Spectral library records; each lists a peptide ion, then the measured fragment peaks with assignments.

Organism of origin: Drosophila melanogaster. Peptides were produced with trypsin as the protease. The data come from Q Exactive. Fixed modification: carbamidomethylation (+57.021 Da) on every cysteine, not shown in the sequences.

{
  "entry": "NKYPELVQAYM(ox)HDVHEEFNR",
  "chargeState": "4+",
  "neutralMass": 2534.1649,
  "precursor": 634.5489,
  "ions": [[101.071, 6, "imm(Q)"], [104.053, 6, "imm(M)"], [110.072, 16, "imm(H)"], [120.081, 32, "imm(F)"], [129.102, 36], [130.086, 6], [136.076, 43, "imm(Y)"], [143.118, 100], [147.113, 8], [159.092, 13], [171.112, 30], [175.119, 12, "y1"], [185.164, 14], [209.092, 14], [213.159, 6], [226.118, 6, "b2-NH3"], [227.103, 12], [228.134, 11], [233.165, 17], [243.146, 5, "b2"], [261.123, 5], [267.115, 5], [333.191, 15], [340.185, 5, "internal-PEL"], [406.207, 11, "b3"], [407.196, 6], [486.266, 9], [496.251, 14], [548.280, 22], [586.288, 6], [591.766, 13, "y9(2+)"], [610.792, 5], [611.294, 8], [632.302, 7, "b5"], [664.316, 15], [667.337, 5], [694.317, 13, "y5"], [695.842, 8], [696.318, 5], [710.659, 20, "y17(3+)"], [745.385, 14, "b6"], [746.376, 14], [746.866, 5], [750.334, 8], [750.848, 5], [805.849, 9], [815.361, 12], [831.374, 12, "y6"], [833.398, 7], [837.860, 15, "y13-NH3(2+)"], [839.389, 6], [846.368, 5, "y13(2+)"], [947.470, 10], [989.439, 6], [991.483, 6], [1006.470, 23], [1034.493, 21], [1045.452, 12, "y8"], [1055.436, 7], [1220.568, 49], [1266.619, 18], [1563.668, 17, "y12"], [1733.836, 88], [2167.348, 6]]
}
Confidence: 99%

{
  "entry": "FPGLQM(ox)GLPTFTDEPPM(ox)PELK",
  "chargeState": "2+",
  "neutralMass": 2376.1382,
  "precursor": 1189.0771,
  "ions": [[120.082, 2, "imm(F)"], [155.082, 2], [217.134, 3, "a2"], [227.102, 6], [260.197, 7, "y2"], [268.165, 4, "internal-PGL"], [302.148, 5, "b3"], [316.098, 3], [340.187, 3, "internal-PEL"], [342.149, 4, "internal-PPM(ox)"], [387.239, 9, "a4"], [396.223, 12, "internal-PGLQ"], [415.234, 3, "b4"], [446.210, 3, "internal-GLQM(ox)"], [479.261, 2], [486.292, 30, "y4"], [498.273, 2], [515.299, 3, "a5"], [543.296, 7, "b5"], [568.247, 2, "internal-PPM(ox)PE"], [626.323, 3], [649.367, 3], [681.332, 2, "internal-PPM(ox)PEL"], [685.375, 4], [690.326, 5, "b6"], [691.317, 2], [713.367, 9], [730.387, 7, "y6"], [747.350, 6, "b7"], [763.436, 35, "y7-CH4SO"], [768.442, 5], [796.433, 14, "b8-CH4SO"], [827.432, 46, "y7"], [832.440, 17, "a8"], [842.427, 4, "b8-H2O"], [843.411, 5, "b8-NH3"], [860.433, 42, "b8"], [874.469, 5], [892.472, 6, "y8-CH4SO"], [938.470, 3, "y8-H2O"], [956.476, 10, "y8"], [1083.541, 4, "y20-CH4SO(2+)"], [1108.555, 3, "y10-CH4SO"], [1115.531, 4, "y20(2+)"], [1125.079, 6], [1148.072, 4], [1157.078, 10, "precursor-CH4SO(2+)"], [1172.541, 5, "y10"], [1319.620, 5, "y11"], [1421.679, 7, "b13"], [1453.724, 39, "y13-CH4SO"], [1455.705, 3], [1499.716, 2, "y13-H2O"], [1517.719, 59, "y13"], [1550.726, 15, "b14"], [1623.816, 4, "y15-CH4SO"], [1687.832, 7, "y15"], [1770.833, 3], [2231.094, 7], [2249.150, 23], [2295.111, 9], [2313.149, 100], [2359.145, 4], [2377.143, 78, "precursor"]]
}
Confidence: 99%

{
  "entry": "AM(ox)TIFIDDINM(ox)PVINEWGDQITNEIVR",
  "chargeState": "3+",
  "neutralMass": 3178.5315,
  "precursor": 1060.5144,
  "ions": [[110.072, 9], [114.128, 9], [120.081, 13, "imm(F)"], [136.076, 6], [138.055, 18], [141.102, 5], [159.091, 22, "imm(W)"], [169.097, 13], [169.134, 23, "internal-PV-CO"], [175.118, 32, "y1"], [187.144, 17, "internal-TI-CO"], [197.127, 15, "internal-PV"], [202.053, 6], [215.138, 12, "internal-TI"], [219.079, 22, "b2"], [244.092, 11, "internal-NE"], [252.134, 7], [262.086, 7, "internal-NM(ox)"], [270.145, 8], [274.186, 16, "y2"], [302.117, 32, "b3-H2O"], [320.126, 28, "b3"], [357.176, 12, "internal-INE"], [387.270, 17, "y3"], [401.239, 12], [415.202, 22, "b4-H2O"], [430.175, 5], [433.211, 12, "b4"], [516.311, 6, "y4"], [553.297, 11, "internal-PVINE"], [562.271, 7, "b5-H2O"], [580.282, 5, "b5"], [605.217, 7], [630.355, 16, "y5"], [665.845, 9, "y11(2+)"], [675.344, 10, "b6-H2O"], [693.366, 8, "b6"], [731.403, 62, "y6"], [732.396, 19], [844.490, 33, "y7"], [845.480, 6], [865.377, 6], [942.990, 7], [972.531, 25, "y8"], [1042.484, 5], [1087.558, 16, "y9"], [1110.883, 5], [1127.590, 5, "y10-NH3"], [1144.587, 100, "y10"], [1146.604, 7], [1228.099, 5], [1260.628, 6], [1296.648, 6], [1297.587, 7, "b11"], [1298.570, 7], [1316.630, 5], [1330.681, 28, "y11"], [1331.655, 17], [1356.350, 7], [1459.702, 14, "y12"], [1573.732, 30, "y13"], [1881.943, 5], [1882.942, 39, "y16"], [2654.795, 6]]
}
Confidence: 99%

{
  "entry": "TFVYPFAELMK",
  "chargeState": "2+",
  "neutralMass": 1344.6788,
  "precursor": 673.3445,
  "ions": [[101.071, 5], [110.072, 9], [116.070, 3], [120.081, 66, "imm(F)"], [129.102, 5, "y1-H2O"], [130.066, 3], [136.076, 21, "imm(Y)"], [147.113, 9, "y1"], [173.129, 5], [175.119, 16], [185.128, 4], [185.165, 6], [187.106, 3], [201.124, 4], [203.103, 7], [213.160, 4], [215.102, 3], [217.134, 4], [221.129, 91, "a2"], [230.129, 5], [235.145, 6], [236.068, 3], [247.144, 3, "internal-FV"], [249.123, 97, "b2"], [258.124, 3], [274.187, 4], [314.173, 3, "internal-AEL"], [328.187, 4], [348.192, 25, "b3"], [353.196, 5], [373.255, 15], [391.235, 4, "y3"], [418.221, 5, "y7(2+)"], [445.208, 6, "internal-PFAE"], [451.684, 3], [475.484, 4], [488.284, 25], [508.228, 7], [558.288, 5], [586.306, 4], [591.320, 6, "y5"], [601.368, 75], [615.752, 3], [645.268, 6], [700.441, 29], [702.287, 4], [713.165, 4], [773.318, 21], [787.469, 50], [835.442, 100, "y7"], [853.405, 5], [868.393, 5], [884.476, 5], [902.356, 76], [902.493, 90], [990.248, 5], [998.507, 52, "y8"], [1001.550, 22], [1015.452, 42], [1087.582, 15], [1097.561, 20, "y9"], [1098.582, 27], [1114.515, 8], [1152.495, 5]]
}
Confidence: 99%